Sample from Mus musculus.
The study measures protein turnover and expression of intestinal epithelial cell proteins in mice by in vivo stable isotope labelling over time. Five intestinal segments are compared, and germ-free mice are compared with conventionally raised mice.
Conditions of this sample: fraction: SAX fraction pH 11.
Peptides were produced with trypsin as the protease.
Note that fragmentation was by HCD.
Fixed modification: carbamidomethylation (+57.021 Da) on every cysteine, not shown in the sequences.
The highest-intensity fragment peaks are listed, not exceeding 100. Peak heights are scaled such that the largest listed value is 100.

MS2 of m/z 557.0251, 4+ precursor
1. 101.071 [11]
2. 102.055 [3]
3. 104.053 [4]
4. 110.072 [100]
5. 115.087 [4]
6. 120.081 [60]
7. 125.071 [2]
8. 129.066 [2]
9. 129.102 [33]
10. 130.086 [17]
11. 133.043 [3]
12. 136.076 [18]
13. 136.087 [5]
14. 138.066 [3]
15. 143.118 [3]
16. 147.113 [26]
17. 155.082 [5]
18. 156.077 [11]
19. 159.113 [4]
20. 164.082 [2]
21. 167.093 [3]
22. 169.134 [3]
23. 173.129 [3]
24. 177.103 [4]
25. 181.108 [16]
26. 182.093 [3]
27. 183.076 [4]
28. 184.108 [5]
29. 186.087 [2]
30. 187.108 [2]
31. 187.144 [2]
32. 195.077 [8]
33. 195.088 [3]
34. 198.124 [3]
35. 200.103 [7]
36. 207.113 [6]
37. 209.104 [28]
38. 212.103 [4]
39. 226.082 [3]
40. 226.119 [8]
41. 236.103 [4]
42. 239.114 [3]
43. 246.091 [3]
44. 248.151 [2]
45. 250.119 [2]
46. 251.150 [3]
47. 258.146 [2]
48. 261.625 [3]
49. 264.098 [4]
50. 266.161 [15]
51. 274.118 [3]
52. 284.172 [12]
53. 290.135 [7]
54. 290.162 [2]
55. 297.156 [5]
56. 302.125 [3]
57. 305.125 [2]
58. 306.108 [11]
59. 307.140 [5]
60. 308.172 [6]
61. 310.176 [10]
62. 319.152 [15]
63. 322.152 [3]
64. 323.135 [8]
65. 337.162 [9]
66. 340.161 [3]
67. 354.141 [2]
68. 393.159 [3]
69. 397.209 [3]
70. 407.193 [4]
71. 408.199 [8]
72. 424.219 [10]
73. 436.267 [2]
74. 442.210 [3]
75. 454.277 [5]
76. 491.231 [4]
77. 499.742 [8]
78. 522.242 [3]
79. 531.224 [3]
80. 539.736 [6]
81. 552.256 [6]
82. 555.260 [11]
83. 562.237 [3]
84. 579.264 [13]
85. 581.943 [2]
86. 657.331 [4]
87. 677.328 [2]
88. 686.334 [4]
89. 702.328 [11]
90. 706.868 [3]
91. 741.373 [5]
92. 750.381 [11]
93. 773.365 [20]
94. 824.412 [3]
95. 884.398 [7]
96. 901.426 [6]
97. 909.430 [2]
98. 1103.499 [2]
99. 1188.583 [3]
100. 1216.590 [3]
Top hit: HAQANGFSVVRSYCGHGIHK (confidence 99%)
Monoisotopic mass: 2224.0708 Da | Precursor mass error: +0.2 ppm | Share of listed intensity explained: 60% | Backbone bonds with an ion: 11 of 19 | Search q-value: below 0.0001 | Measured neutral mass: 2224.071 Da
What each peak is: 110.072 is H immonium; 120.081 is F immonium; 129.102 is y1-H2O; 209.104 is b2; 147.113 is y1; 136.076 is Y immonium; 130.086 is y1-NH3; 181.108 is a2; 319.152 is b3-H2O; 266.161 is y2-H2O; 579.264 is b6; 284.172 is y2; 101.071 is Q immonium; 750.381 is y13^2; 337.162 is b3; 408.199 is b4; 200.103 is int. AQ; 290.135 is b6^2; 308.172 is int. HGI; 454.277 is y4; 741.373 is y13-H2O^2; 159.113 is int. SV-CO; 657.331 is y11^2; 562.237 is b6-NH3; 167.093 is int. GH-CO; 261.625 is b5^2; 706.868 is y12^2; 251.150 is int. IH; 133.043 is C(cam) immonium; 195.088 is int. GH; 522.242 is b5; 187.108 is int. SV; 436.267 is y4-H2O; 186.087 is int. AN